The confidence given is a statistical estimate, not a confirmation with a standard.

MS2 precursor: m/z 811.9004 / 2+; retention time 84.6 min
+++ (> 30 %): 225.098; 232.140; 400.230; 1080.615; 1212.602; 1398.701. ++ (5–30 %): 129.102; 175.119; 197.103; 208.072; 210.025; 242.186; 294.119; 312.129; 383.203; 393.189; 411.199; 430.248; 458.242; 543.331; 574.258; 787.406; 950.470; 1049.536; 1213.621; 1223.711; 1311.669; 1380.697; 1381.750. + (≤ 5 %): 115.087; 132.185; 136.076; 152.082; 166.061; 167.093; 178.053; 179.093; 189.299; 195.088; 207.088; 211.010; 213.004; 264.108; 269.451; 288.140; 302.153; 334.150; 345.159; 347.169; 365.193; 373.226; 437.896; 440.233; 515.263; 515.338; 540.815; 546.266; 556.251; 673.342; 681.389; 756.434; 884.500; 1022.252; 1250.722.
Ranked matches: {"SHSVYVYNVNLDGR": "confident"}
Chemical formula: C71H107N21O23
Precursor mass error: +0.8 ppm
Matched intensity: 60%
Protein match: Uncharacterized protein (LtaPh_0805500, A0A640KEM1)
Protein's organism: Leishmania tarentolae
Stretches of unproven order: S1-H2, N8-L11
Peak identities: {"immonium Y": 136.08, "y1": 175.12, "a2": 197.10, "b2-H2O": 207.09, "b2": 225.10, "y2": 232.14, "b3-H2O": 294.12, "b3": 312.13, "y3": 347.17, "a4": 383.20, "b4-H2O": 393.19, "b4": 411.20, "a5": 546.27, "b5-H2O": 556.25, "b5": 574.26, "y7": 787.41, "y8": 950.47, "y9": 1049.54, "y10": 1212.60, "y11": 1311.67, "y12-H2O": 1380.70, "y12": 1398.70}

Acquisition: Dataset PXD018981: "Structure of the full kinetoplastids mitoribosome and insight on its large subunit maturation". Species in the dataset: Leishmania tarentolae and Trypanosoma cruzi cruzi. Protease: trypsin. Acquired on Q Exactive with HCD.